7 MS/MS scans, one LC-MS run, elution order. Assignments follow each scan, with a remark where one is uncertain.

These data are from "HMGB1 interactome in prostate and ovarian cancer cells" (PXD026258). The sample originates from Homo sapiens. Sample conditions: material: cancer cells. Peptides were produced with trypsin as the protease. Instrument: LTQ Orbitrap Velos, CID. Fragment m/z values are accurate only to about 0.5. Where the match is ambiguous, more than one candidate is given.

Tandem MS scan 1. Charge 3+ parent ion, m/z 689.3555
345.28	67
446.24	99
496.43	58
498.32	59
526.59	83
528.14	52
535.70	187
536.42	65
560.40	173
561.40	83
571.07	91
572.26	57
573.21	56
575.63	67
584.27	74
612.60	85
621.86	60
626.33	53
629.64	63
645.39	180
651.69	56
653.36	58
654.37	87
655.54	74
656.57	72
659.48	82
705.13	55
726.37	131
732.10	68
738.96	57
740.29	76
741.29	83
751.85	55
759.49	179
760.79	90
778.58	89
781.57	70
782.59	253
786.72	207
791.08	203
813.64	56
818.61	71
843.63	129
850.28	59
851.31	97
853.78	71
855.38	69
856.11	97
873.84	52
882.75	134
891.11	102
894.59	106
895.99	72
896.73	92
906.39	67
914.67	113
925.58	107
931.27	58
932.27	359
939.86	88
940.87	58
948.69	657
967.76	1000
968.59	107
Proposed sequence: no confident match

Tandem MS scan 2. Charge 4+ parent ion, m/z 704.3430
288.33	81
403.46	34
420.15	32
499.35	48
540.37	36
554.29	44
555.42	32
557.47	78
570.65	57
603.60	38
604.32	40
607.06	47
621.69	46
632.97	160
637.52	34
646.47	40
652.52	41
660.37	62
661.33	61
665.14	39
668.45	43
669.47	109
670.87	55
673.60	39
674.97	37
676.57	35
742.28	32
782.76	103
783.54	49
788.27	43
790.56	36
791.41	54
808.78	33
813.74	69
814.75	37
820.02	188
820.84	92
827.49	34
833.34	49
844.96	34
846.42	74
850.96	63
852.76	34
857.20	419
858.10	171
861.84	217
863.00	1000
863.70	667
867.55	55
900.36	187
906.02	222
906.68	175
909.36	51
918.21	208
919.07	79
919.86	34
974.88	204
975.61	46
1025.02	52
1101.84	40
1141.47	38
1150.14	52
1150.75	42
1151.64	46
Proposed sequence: VEESGEHVILGTGELYLDCVMHDLR (90%)
Fragment assignments: y2 (288.33), y4 (540.37), y10++ (632.97), y13++ (782.76), y15++ (861.84), y16++ (918.21), y17++ (974.88), y22+++ (820.02), y23+++ (863.00), y24+++ (906.02), b8 (867.55), b11 (1150.75), b16++ (857.20)

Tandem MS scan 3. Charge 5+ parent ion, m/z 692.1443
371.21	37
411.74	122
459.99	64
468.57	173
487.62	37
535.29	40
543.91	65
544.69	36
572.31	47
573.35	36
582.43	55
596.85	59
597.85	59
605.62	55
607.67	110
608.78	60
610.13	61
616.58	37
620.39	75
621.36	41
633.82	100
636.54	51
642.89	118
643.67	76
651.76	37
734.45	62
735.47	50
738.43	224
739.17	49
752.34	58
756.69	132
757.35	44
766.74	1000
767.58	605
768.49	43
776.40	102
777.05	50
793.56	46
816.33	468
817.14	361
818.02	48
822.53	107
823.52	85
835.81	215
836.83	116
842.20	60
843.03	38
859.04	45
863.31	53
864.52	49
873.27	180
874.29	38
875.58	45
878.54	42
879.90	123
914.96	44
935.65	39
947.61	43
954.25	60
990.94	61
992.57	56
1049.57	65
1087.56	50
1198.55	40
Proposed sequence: FQSSAVMALQEASEAYLVGLFEDTNLCAIHAK (90%)
Fragment assignments: y14++ (766.74), y15++ (816.33), y17++ (954.25), b6 (620.39), b8 (822.53), b8++ (411.74), b9 (935.65), b7-NH3 (734.45), y4 or b9++ (468.57)

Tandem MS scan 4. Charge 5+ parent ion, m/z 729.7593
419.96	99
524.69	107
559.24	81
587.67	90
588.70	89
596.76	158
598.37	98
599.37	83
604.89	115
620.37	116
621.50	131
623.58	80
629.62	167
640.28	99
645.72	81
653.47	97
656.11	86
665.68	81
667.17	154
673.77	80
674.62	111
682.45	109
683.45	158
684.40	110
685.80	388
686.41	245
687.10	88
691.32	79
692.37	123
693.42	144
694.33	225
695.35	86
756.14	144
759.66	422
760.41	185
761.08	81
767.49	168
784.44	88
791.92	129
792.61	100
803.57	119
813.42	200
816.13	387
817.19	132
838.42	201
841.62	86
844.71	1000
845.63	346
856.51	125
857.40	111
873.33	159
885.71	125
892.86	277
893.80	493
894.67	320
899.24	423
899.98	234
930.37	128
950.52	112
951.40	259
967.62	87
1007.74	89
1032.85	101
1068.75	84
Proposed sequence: FQSSAVM[+15.9949]ALQEACEAYLVGLFEDTNLCAIHAKR (90%)
Fragment assignments: y12++ (685.80), y13++ (759.66), y14++ (816.13), y15++ (844.71), y16++ (893.80), y17++ (950.52), y24+++ (899.24), b6 (620.37), b7 (767.49), b8 (838.42), b9 (951.40), b16++ (873.33)

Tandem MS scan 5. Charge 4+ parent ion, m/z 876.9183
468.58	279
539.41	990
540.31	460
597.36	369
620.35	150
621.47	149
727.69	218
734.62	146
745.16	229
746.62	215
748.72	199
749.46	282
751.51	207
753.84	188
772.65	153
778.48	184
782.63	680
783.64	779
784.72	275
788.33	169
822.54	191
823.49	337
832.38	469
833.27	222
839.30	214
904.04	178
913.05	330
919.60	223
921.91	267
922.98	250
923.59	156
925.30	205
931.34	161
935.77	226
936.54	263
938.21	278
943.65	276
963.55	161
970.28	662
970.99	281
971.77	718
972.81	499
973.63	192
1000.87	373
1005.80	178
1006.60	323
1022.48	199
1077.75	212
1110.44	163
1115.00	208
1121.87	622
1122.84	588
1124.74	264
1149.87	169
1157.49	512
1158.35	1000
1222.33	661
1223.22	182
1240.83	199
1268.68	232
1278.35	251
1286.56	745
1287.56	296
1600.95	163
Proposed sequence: DDPVIEGPM[Oxidation]YVTEM[Oxidation]AFLSDPADGSLYILGTQK (90%)
Modifications: oxidation on M9 and oxidation on M14
Theoretical neutral mass: 3503.6364 Da
Residues the ladder does not order: D1-P8, Y10-A15, S18-S24, Y26-K32
Fragment assignments: y7 (822.54), y8 (935.77), y8++ (468.58), y16++ (839.30), y17++ (913.05), b8 (823.49), b9 (970.28), b17++ (970.99), y9 or y19++ (1022.48)

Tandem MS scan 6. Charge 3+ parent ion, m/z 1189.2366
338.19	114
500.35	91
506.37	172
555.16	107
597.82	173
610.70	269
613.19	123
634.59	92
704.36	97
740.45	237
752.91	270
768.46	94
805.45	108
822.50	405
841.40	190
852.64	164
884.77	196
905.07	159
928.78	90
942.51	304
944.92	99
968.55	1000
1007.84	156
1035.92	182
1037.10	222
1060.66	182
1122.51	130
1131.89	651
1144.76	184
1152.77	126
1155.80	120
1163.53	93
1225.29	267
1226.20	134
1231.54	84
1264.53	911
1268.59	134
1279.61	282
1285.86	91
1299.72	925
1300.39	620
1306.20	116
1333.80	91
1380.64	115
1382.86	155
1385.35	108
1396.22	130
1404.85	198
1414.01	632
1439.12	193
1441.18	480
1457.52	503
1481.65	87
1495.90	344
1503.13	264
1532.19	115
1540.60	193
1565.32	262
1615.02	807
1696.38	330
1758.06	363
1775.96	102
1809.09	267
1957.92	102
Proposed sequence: MNPNSPSITYDISQLFDFIDDLADLSCLVYR (90%)
Fragment assignments: y2 (338.19), y6 (740.45), y8 (968.55), y10 (1152.77), y11++ (634.59), y12 (1382.86), y13 (1495.90), y15 (1758.06), y21++ (1231.54), b8 (841.40), b9 (942.51), b12 (1333.80), b16 (1809.09), b16++ (905.07), b22++ (1264.53), b23++ (1299.72), b25++ (1414.01), b26++ (1457.52), b28++ (1565.32), b29++ (1615.02), b30++ (1696.38), b25-H2O++ (1404.85)

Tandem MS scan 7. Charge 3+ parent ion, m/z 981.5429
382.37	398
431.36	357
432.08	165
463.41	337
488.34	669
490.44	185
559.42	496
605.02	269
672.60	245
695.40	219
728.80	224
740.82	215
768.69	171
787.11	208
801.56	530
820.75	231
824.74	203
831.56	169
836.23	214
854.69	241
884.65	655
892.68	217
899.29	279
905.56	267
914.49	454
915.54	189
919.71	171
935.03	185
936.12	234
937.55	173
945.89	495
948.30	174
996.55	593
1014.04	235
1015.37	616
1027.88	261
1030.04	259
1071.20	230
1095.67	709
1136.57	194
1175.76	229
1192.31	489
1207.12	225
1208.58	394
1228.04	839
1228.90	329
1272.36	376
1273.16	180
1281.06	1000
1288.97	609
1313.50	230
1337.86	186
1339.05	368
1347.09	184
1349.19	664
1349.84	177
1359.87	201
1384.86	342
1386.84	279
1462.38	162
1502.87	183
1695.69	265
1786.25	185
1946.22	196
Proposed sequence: no peptide assigned